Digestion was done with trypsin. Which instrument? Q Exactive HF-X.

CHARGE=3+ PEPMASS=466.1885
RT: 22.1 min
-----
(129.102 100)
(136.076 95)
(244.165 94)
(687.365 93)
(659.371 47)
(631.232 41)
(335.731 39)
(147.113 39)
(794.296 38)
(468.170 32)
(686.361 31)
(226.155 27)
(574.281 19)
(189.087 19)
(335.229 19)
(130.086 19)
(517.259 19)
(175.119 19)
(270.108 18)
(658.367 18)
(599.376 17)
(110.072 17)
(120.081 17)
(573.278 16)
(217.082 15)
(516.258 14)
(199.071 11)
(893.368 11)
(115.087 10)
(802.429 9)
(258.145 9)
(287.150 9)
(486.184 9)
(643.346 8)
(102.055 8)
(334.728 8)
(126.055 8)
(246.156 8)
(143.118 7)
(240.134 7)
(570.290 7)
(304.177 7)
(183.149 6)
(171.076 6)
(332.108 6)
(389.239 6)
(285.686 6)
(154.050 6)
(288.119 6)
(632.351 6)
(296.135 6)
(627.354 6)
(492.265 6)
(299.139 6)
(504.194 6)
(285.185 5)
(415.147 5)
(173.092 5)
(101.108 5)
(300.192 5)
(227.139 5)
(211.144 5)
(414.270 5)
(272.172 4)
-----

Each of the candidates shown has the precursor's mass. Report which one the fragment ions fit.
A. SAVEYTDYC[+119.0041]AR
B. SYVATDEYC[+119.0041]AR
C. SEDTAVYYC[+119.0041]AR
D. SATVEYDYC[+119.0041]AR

Answer: C
Matched b and y ions: 5 for A, 4 for B, 9 for C and 4 for D.

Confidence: fairly confident
Annotation:
- 175.119: y1
- 246.156: y2
- 468.170: y3
- 631.232: y4
- 794.296: y5
- 893.368: y6
- 217.082: b2
- 332.108: b3
- 504.194: b5
- 199.071: b2-H2O
- 415.147: b4-H2O
- 486.184: b5-H2O
- 189.087: a2
- 270.108: internal DTA-H2O
- 288.119: internal DTA
- 102.055: imm E
- 136.076: imm Y